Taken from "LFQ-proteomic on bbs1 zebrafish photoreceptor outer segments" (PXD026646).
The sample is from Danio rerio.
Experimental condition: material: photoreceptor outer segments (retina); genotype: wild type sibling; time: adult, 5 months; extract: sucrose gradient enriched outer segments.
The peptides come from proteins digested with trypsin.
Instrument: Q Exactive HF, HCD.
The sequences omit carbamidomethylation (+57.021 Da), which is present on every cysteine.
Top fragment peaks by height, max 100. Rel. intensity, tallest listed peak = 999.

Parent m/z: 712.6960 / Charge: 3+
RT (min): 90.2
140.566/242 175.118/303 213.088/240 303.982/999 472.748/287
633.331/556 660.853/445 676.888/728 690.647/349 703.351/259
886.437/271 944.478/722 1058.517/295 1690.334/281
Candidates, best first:
1. AAELGFGGIYVNPDVGGSGLSR - tentative
Observed mass: 2135.066 Da
Explained peaks: y1 (175.118), internal PD (213.088), y10 2+ (472.748), y7 (633.331), b8 (703.351), y10 (944.478), y11 (1058.517)